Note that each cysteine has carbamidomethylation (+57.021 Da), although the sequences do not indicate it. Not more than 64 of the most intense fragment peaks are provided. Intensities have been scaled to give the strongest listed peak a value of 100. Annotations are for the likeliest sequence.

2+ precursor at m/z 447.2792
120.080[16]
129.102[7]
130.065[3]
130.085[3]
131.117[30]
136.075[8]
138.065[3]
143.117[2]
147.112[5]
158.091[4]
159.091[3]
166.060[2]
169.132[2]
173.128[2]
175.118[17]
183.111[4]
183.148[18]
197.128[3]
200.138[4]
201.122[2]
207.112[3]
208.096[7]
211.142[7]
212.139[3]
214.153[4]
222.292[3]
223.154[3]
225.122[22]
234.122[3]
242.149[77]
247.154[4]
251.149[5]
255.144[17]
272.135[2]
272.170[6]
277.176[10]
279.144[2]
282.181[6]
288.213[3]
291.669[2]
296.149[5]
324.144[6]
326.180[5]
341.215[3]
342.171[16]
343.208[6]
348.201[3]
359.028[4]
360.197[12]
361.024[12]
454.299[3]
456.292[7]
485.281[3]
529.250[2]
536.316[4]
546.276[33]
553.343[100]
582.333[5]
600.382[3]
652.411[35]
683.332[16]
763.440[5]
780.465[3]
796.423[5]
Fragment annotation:
175.12  y1
272.17  y2
343.21  y3
456.29  y4
553.34  y5
277.18  y5++
652.41  y6
780.47  y7
242.15  b2
341.22  b3
158.09  y1-NH3
255.14  y2-NH3
326.18  y3-NH3
536.32  y5-NH3
763.44  y7-NH3
225.12  b2-NH3
214.15  a2
169.13  internal VP-CO
183.15  internal PL-CO
197.13  internal VP
211.14  internal PL
282.18  internal PLA
Match: LQVPLAPR
Assignment confidence: almost certain, 99%
Modifications: none; Elemental formula: C41H72N12O10; Monoisotopic mass: 892.5494 Da; Matched intensity: 58%; Cleavages seen: 7 of 7; Protein's organism: Mus musculus

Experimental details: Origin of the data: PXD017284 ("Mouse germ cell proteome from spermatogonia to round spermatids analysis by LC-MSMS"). Organism(s): Mus musculus. Lysis in urea/thiourea/SDS buffer, DTT reduction, IAM alkylation, trypsin digestion; high-pH reversed-phase fractionation into five fractions; Ultimate 3000 nanoLC with Q Exactive HF data-dependent MS/MS. The protease used was trypsin. Fragmentation was carried out by HCD, with Q Exactive HF as the instrument.